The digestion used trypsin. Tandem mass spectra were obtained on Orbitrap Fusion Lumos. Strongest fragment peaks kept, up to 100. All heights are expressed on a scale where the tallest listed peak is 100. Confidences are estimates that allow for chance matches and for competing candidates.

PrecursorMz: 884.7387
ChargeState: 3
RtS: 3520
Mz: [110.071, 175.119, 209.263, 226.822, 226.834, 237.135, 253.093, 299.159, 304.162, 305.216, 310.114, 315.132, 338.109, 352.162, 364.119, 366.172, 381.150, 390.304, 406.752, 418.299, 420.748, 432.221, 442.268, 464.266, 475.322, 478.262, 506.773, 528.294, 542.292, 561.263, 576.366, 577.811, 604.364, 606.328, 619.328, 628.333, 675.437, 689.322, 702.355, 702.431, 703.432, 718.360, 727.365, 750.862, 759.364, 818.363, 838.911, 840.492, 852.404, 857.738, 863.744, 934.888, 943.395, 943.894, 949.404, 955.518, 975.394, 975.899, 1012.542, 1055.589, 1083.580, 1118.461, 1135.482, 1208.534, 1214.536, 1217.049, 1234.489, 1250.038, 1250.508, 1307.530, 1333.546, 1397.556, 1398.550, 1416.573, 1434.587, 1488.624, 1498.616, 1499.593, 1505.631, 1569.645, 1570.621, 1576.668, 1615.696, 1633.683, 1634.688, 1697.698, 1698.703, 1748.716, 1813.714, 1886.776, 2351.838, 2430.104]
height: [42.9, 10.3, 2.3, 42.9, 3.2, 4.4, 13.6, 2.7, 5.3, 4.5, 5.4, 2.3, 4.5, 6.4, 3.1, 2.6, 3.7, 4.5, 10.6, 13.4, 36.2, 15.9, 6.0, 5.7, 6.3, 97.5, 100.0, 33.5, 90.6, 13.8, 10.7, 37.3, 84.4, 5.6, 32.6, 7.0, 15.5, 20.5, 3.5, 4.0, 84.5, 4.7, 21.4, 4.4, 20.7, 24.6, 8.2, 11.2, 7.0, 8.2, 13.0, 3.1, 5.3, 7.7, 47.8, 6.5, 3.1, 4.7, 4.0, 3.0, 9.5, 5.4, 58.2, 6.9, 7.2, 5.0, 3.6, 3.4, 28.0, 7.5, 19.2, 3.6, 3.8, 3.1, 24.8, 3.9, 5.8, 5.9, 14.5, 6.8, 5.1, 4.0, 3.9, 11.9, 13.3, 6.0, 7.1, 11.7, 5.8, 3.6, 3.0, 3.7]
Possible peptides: {"(tmtpro)-IGEVHDGAATM(ox)DWMEQEQER": 0.99}
Modified residues: a TMTpro tag on the N-terminus and oxidation on M11
Calculated monoisotopic mass: 2651.1917 Da
Bond coverage: 19 of 19
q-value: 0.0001
Observed mass: 2651.194 Da
Fragment matches: y1 (175.119) | y2 (304.162) | y3 (432.221) | y4 (561.263) | y5 (689.322) | y6 (818.363) | y7 (949.404) | y8 (1135.482) | y9 (1250.508) | y10 (1397.556) | y12 (1569.645) | y14 (1697.698) | y16 2+ (975.394) | b1 (418.299) | b2 (475.322) | b3 (604.364) | b4 (703.432) | b5 (840.492) | b5 2+ (420.748) | b6 (955.518) | b6 2+ (478.262) | b7 (1012.542) | b7 2+ (506.773) | b8 (1083.580) | b8 2+ (542.292) | b9 2+ (577.811) | b10 2+ (628.333) | b12 2+ (759.364) | b13 2+ (852.404) | y8-NH3 (1118.461) | y10-CH4SO (1333.546) | y12-CH4SO (1505.631) | y13-CH4SO (1576.668) | y14-CH4SO (1633.683) | y15-CH4SO (1748.716) | y16-CH4SO 2+ (943.395) | b10-H2O 2+ (619.328) | a1 (390.304) | a3 (576.366) | a4 (675.437) | internal VH (237.135) | internal HD (253.093) | internal HDG (310.114) | internal DGAA (315.132) | internal VHD (352.162) | internal TM(ox)D (364.119) | internal HDGA (381.150) | immonium H (110.071) | intact tag (305.216) | y16-CH4SO 2+ M+1 (943.894) | y16 2+ M+1 (975.899) | y10 M+1 (1398.550) | y14-CH4SO M+1 (1634.688) | y14 M+1 (1698.703)